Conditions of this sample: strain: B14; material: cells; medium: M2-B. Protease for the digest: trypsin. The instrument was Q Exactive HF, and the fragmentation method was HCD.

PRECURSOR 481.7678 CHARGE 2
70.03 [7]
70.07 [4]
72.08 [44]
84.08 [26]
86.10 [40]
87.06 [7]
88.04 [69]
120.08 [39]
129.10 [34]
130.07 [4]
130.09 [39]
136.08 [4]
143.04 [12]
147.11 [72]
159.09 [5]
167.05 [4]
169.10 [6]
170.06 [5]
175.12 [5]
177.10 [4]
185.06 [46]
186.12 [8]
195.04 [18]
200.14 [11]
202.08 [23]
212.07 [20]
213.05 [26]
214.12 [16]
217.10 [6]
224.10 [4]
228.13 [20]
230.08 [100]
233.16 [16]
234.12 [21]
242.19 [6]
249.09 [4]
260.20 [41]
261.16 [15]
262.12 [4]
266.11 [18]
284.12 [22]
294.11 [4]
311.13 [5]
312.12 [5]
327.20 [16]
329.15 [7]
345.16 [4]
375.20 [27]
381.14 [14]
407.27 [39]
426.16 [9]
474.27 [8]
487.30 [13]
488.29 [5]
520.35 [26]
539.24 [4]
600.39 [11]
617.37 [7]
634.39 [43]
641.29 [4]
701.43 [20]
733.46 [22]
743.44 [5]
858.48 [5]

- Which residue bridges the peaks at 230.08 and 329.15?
  Here the gap is 99.07, a match for valine (V) with its residue mass of 99.07.

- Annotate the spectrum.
  147.11 y1 +K, 260.20 y2 +I, 407.27 y3 +F, 520.35 y4 +I, 634.39 y5 +N, 733.46 y6 +V, 230.08 b2 +DN, 329.15 b3 +V, 129.10 y1-18, 130.09 y1-17, 242.19 y2-18, 617.37 y5-17, 212.07 b2-18, 213.05 b2-17, 311.13 b3-18, 312.12 b3-17, 426.16 b4-17, 539.24 b5-17, 88.04 a1, 202.08 a2, 186.12 int NV-28, 200.14 int NI-28, 214.12 int NV, 228.13 int NI, 233.16 int IF-28, 261.16 int IF, 327.20 int VNI, 375.20 int NIF, 474.27 int VNIF, 72.08 imm(V), 84.08 imm(K-17), 86.10 imm(L/I), 87.06 imm(N), 120.08 imm(F)

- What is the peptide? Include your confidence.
  DNVNIFIK (99%)

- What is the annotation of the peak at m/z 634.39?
  m/z 634.39 is labelled y5, which refers to the last 5 residues (NIFIK), charge 1+.